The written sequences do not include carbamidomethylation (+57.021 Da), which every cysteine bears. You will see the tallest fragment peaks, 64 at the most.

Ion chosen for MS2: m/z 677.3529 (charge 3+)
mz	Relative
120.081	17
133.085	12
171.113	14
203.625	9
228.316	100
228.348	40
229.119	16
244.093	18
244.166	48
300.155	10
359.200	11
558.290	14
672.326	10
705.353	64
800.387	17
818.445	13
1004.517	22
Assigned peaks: y2 (244.166), y5 (558.290), y6 (705.353), y7 (818.445), y9 (1004.517), b2 (171.113), b8 (800.387), internal-LD (229.119), internal-DQ (244.093), internal-DAI (300.155), imm. F (120.081)
Sequence: VADQISDAILDAIFAQDPK 90%
Modified residues: none
Calculated monoisotopic mass: 2029.0368 Da
Intensity explained: 58%
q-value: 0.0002
Protein match: S-adenosylmethionine synthase (metK, A0AAX2J6Q7)
Position in protein: 19-37
Measured neutral mass: 2029.037 Da

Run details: Sample from Kingella kingae PYKK081. Recorded for this sample: strain: KK03; genotype: wild type; material: purified type IV pili; medium: chocolate agar. Protein digestion was performed with trypsin. Tandem mass spectra were obtained on Orbitrap Exploris 480.